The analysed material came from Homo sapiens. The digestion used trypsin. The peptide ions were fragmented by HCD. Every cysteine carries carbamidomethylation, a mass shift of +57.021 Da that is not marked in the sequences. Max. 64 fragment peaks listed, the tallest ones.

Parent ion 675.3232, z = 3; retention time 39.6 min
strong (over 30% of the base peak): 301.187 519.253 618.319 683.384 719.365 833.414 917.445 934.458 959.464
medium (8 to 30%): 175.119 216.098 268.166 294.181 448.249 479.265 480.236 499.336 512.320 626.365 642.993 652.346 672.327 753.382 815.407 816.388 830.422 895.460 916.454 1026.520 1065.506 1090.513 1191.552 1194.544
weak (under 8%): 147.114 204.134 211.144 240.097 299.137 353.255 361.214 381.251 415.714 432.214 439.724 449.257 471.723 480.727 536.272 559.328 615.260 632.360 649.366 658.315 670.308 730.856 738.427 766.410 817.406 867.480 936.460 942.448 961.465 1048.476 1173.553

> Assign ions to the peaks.
y1 at 175.119, y4 at 519.253, y5 at 618.319, y6 at 719.365, y7 at 833.414, y8 at 934.458, y9 at 1065.506, y10 at 1194.544, b4 at 512.320, b5 at 626.365, b6 at 683.384, b7 at 830.422, b7²⁺ at 415.714, b8 at 959.464, b8²⁺ at 480.236, b9 at 1090.513, b10 at 1191.552, y7-H2O at 815.407, y7-NH3 at 816.388, y8-H2O at 916.454, y8-NH3 at 917.445, y9-NH3 at 1048.476, b8-CH4SO at 895.460, b8-NH3 at 942.448, b8-NH3²⁺ at 471.723, b10-H2O at 1173.553, TN internal at 216.098

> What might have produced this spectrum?
IRIENGM[Oxidation]EMTNTVSQER
Reliability: 0.99

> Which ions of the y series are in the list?
y1, y4, y5, y6, y7, y8, y9 and y10.

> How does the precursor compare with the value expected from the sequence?
The theoretical value, m/z 675.3227, yields a relative error of +0.7 ppm.

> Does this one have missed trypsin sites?
Yes, 1; the enzyme did not cut after R2.